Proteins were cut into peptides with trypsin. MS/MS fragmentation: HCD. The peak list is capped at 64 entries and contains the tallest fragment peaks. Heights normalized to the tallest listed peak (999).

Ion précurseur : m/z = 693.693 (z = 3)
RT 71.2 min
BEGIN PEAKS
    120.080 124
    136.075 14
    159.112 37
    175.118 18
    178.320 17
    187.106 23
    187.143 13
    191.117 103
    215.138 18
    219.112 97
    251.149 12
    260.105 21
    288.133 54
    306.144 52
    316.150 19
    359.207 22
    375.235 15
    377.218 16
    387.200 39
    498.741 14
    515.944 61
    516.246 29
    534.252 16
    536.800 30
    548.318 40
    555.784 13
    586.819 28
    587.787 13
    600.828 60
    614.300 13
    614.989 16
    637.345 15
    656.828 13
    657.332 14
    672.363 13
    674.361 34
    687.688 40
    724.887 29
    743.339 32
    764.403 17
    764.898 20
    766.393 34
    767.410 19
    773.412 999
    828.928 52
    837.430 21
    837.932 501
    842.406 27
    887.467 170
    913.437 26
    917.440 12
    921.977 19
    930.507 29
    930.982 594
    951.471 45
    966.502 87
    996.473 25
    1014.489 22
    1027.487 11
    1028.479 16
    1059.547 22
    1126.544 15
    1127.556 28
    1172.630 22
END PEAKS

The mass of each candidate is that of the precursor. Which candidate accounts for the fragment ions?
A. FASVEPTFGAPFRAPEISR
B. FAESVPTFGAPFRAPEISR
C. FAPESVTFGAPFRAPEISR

A - FASVEPTFGAPFRAPEISR. The b and y ion matches total 15 for A, 12 for B and 10 for C.

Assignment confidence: 99%
Peak assignments: 120.080: F immonium | 159.112: int(SV-CO) | 175.118: y1 | 187.106: int(SV) | 191.117: a2 | 219.112: b2 | 288.133: b3-H2O | 306.144: b3 | 316.150: int(SVE) | 375.235: y3 | 387.200: b4-H2O | 516.246: b5-H2O | 534.252: b5 | 536.800: y9++ | 600.828: y11++ | 672.363: y6 | 674.361: y12++ | 687.688: p-H2O+++ | 724.887: y13++ | 764.403: y14-H2O++ | 764.898: y14-NH3++ | 773.412: y14++ | 828.928: y15-H2O++ | 837.932: y15++ | 887.467: y16++ | 921.977: y17-H2O++ | 930.982: y17++ | 966.502: y18++